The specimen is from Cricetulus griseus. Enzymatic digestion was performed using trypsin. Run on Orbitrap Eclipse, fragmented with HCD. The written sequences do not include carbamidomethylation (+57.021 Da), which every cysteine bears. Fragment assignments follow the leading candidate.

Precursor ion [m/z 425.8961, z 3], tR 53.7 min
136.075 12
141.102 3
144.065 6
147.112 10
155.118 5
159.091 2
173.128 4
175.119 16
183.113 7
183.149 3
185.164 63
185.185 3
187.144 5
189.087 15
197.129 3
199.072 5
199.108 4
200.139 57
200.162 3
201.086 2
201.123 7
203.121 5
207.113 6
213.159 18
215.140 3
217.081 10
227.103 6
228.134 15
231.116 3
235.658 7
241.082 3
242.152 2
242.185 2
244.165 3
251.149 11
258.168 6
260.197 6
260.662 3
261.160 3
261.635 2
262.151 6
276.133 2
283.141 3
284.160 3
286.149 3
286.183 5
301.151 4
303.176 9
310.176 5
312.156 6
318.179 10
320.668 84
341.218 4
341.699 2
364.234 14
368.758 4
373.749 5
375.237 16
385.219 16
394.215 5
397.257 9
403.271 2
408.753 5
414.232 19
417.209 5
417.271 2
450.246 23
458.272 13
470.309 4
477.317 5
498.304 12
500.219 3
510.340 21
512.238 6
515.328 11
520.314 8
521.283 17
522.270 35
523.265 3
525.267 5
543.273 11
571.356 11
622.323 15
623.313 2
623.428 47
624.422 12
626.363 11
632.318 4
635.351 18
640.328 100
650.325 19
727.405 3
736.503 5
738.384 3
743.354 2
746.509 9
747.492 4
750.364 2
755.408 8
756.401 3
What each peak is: 175.119: y1 +R, 303.176: y2 +Q, 450.246: y3 +F, 521.283: y4 +A, 650.325: y5 +E, 385.219: b3 +LRD, 498.304: b4 +L, 626.363: b5 +Q, 755.408: b6 +E, 286.149: y2-NH3, 632.318: y5-H2O, 738.384: b6-NH3, 470.309: a4, 727.405: a6
Assignment: LRDLQEAFQR
Match confidence: 0.90
Could also be: none close
Mods: none | Bond coverage: 7 of 9 | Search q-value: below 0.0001 | Taxon: Cricetulus griseus | Stretches of unproven order: L1-D3